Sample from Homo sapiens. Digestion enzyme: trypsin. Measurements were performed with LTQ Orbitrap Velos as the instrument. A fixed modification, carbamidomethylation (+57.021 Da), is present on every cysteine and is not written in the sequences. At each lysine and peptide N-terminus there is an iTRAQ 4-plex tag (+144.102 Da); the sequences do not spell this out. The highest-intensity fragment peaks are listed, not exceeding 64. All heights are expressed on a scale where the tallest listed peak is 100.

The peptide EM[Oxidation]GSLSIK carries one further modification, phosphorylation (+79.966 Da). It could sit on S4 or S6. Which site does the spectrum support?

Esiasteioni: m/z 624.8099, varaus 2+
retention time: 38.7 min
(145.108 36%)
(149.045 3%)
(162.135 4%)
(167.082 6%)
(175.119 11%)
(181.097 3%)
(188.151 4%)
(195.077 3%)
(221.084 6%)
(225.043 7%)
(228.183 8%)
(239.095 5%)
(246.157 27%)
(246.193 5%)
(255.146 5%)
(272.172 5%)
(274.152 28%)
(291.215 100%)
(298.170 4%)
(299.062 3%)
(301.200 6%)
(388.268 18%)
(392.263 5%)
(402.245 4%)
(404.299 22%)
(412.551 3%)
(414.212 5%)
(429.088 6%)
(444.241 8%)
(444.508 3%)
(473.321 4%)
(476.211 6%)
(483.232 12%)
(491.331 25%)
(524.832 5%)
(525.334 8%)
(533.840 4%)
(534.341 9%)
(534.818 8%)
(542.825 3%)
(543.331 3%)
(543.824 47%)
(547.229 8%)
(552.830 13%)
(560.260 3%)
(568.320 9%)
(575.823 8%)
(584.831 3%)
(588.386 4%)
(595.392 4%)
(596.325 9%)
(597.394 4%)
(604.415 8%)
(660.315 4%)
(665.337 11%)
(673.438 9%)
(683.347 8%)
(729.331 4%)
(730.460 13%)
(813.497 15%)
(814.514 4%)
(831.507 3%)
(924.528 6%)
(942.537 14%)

Checked against y3 at 491.331 and y4 at 604.415: S4 fits, no fit for S6. So it is S4: EM[Oxidation]GS[Phospho]LSIK.

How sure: confident
Annotation:
mz,ion
145.108,intact tag
246.157,a1
274.152,b1
291.215,y1
404.299,y2
414.212,b3-CH4SO
473.321,y3-H2O
491.331,y3
547.229,b4-H3PO4
575.823,prec-H3PO4++
604.415,y4
660.315,b5-H3PO4
673.438,y5-H3PO4
730.460,y6-H3PO4